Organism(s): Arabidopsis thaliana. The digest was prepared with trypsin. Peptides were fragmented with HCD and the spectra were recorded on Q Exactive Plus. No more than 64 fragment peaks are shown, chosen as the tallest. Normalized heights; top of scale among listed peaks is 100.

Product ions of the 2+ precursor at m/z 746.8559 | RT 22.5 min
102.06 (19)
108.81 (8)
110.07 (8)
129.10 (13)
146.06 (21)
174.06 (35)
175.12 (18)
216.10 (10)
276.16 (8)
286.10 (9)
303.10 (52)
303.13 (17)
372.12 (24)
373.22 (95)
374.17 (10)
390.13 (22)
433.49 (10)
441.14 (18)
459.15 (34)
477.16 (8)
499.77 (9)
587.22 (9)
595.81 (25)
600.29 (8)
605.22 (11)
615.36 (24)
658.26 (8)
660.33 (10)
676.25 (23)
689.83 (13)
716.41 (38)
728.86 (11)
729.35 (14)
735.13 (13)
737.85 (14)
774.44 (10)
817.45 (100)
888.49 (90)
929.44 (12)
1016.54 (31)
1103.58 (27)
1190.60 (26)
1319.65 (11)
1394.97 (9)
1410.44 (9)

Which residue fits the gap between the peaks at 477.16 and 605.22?
Difference 128.06, in line with glutamine (Q) (residue mass 128.06).

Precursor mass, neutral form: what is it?
1491.697 Da, from (m/z − 1.00728) × 2.

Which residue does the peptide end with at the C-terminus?
Arginine [R].

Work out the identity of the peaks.
175.12 -> y1; 276.16 -> y2; 373.22 -> y3; 615.36 -> y4; 716.41 -> y5; 817.45 -> y6; 888.49 -> y7; 1016.54 -> y8; 1103.58 -> y9; 1190.60 -> y10; 595.81 -> y10^2+; 1319.65 -> y11; 660.33 -> y11^2+; 174.06 -> b1; 303.10 -> b2; 390.13 -> b3; 477.16 -> b4; 605.22 -> b5; 676.25 -> b6; 499.77 -> y8-H2O^2+; 372.12 -> b3-H2O; 459.15 -> b4-H2O; 587.22 -> b5-H2O; 658.26 -> b6-H2O; 146.06 -> a1; 737.85 -> precursor-H2O^2+; 216.10 -> int(SQ); 303.13 -> int(SSQ); 374.17 -> int(SSQA); 102.06 -> imm(E)

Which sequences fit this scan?
(ac)-MESSQATTK(gg)PTR
How sure: confident
Other possibilities: nothing close

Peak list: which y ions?
y1, y2, y3, y4, y5, y6, y7, y8, y9, y10 and y11.

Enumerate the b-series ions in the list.
b1, b2, b3, b4, b5 and b6.

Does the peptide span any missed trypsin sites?
Count: 0.

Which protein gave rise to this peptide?
Probable histone H2A.5 (At5g27670, Q94F49), residues 1 to 12.